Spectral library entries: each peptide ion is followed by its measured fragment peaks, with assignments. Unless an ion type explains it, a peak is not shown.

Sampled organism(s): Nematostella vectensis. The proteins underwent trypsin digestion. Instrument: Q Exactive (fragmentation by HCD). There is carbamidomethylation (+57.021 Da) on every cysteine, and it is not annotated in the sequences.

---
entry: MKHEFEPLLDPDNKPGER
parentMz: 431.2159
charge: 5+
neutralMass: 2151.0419
productMz: [175.1192,183.1492,185.0924,209.0916,211.1443,213.0871,227.1021,229.1177,229.6214,267.1093,304.8224,327.1296,350.6902,361.1831,401.6816,408.2037,441.2063,448.2211,450.2076,455.2231,456.7301,458.2354,497.7448,506.7496,514.2438,543.2170,563.2872,586.3319,700.3730,802.3537,815.3976,1012.4876]
i: [17.2,16.3,9.9,9.0,6.6,16.6,4.6,7.1,7.6,4.6,47.1,7.1,20.2,13.0,6.1,19.2,10.8,7.1,40.2,5.5,96.9,100.0,5.2,55.1,10.2,6.2,6.4,9.2,17.9,13.1,13.8,6.3]
annotation: ["y1","int(PL-CO)","int(DP-CO)","int(EP-H2O)","int(PL)","int(DP)","int(EP)","int(LD)","y4++","int(HE)","y8+++","int(PDN)","y6++","y3","b6++","y7++","y4-NH3","y8-NH3++","b7++","int(PDNK)","y8++","y4","b8-H2O++","b8++","y9++","int(HEFE)","b9++","y5","y6","b6","y7","b8"]
Posterior probability: 99%

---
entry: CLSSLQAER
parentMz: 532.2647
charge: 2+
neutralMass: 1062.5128
productMz: [84.0449,86.0970,101.0714,102.0553,133.0430,175.1193,183.1132,201.1237,246.1270,274.1220,287.1340,304.1624,343.1424,361.1535,375.1978,485.2413,503.2561,523.2592,616.3419,703.3732,790.4041,903.4897]
i: [4.9,28.0,4.4,2.0,18.6,11.3,8.3,3.6,100.0,18.5,3.0,2.6,2.8,6.9,7.6,2.3,9.8,4.9,6.5,15.8,61.6,3.3]
annotation: ["E-H2O immonium","L/I immonium","Q immonium","E immonium","a1","y1","int(LS-H2O)","int(LS)","a2","b2","y2-NH3","y2","b3-H2O","b3","y3","y4-H2O","y4","precursor-H2O++","y5","y6","y7","y8"]
Posterior probability: 99%

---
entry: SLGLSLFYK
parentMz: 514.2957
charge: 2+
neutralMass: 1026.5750
productMz: [84.0815,86.0970,120.0810,129.1024,130.0866,136.0758,147.1129,173.1287,201.1235,233.1652,258.1446,261.1604,310.1759,348.1895,457.2448,570.3303,657.3638,770.4432,827.4655]
i: [11.1,100.0,28.9,23.7,6.0,27.6,12.1,94.7,19.8,1.8,10.3,1.7,8.7,1.7,6.5,9.4,8.2,1.7,22.6]
annotation: ["K-NH3 immonium","L/I immonium","F immonium","y1-H2O","y1-NH3","Y immonium","y1","a2","b2","int(LF-CO)","b3","int(LF)","y2","int(SLF)","y3","y4","y5","y6","y7"]
Posterior probability: 99%

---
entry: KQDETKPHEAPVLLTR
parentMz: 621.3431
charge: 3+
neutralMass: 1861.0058
productMz: [175.1190,239.1495,240.1342,357.1772,482.7449,547.2673,566.8253,574.2773,582.7859,615.3382,615.6665,698.4545,730.3651,745.9198,769.4908,794.4241,803.4330,858.4609,858.9543,867.4597,898.5381,1132.6440]
i: [37.6,15.9,27.1,22.7,16.3,15.6,36.2,13.5,29.9,14.3,73.9,100.0,13.0,16.1,49.5,13.8,73.8,19.8,52.8,52.7,43.7,54.2]
annotation: ["y1","b2-H2O","b2-NH3","b6-NH3++","b8++","b9++","y10++","b10-NH3++","b10++","precursor-H2O+++","precursor-NH3+++","y6","b6","y13++","y7","y14-H2O++","y14++","y15-H2O++","y15-NH3++","y15++","y8","y10"]
Posterior probability: 99%

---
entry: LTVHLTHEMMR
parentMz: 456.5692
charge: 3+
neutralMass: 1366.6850
productMz: [102.0554,104.0532,110.0715,158.0923,175.1190,187.1441,197.1284,215.1387,223.1552,237.1347,251.1501,338.1824,350.2182,385.1896,418.8734,437.1998,451.2704,459.2211,518.7458,527.7495,566.2419,577.2839,627.8079,703.3009,804.3478,917.4326]
i: [13.2,11.6,85.6,21.2,37.4,44.0,21.6,34.6,28.2,40.8,39.1,26.0,12.4,12.4,14.5,24.2,9.3,20.0,18.6,100.0,35.2,31.8,35.5,24.2,62.7,54.4]
annotation: ["E immonium","M immonium","H immonium","y1-NH3","y1","a2","b2-H2O","b2","int(HL-CO)","int(VH)","int(HL)","int(TVH)","int(VHL)","y9+++","y10+++","y3","b4","y7++","y8-H2O++","y8++","y4","y9++","y10++","y5","y6","y7"]
Posterior probability: 99%

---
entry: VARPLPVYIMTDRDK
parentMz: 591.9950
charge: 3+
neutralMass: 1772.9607
productMz: [129.1021,130.0863,136.0757,147.1123,169.1339,183.1492,197.1283,211.1433,249.1593,269.1798,277.1537,317.6650,317.7050,327.2139,367.2400,383.1809,418.2406,439.7254,448.7716,509.3563,521.2552,533.2645,537.3503,616.3069,634.3149,705.4789,733.4713,747.3400,765.3559,814.4385,860.4216,868.5447,878.4393,896.5342,981.6283,1009.6193,1041.5005]
i: [5.0,2.8,100.0,5.3,6.2,1.9,1.9,4.5,12.8,5.6,5.0,2.2,39.0,2.7,7.2,9.8,9.3,14.5,12.4,2.9,7.4,8.9,56.3,3.0,47.2,19.4,81.6,10.5,85.6,2.1,2.7,13.1,36.0,63.4,5.7,8.8,18.6]
annotation: ["y1-H2O","y1-NH3","Y immonium","y1","int(PV-CO)","int(PL-CO)","int(PV)","int(PL)","int(YI-CO)","b5++","int(YI)","y5++","b6++","b3","b7++","y6++","y3","y7++","b8++","a5","y8++","y4","b5","y5-H2O","y5","a7","b7","y6-H2O","y6","b14++","y7-H2O","a8","y7","b8","a9","b9","y8"]
Posterior probability: 99%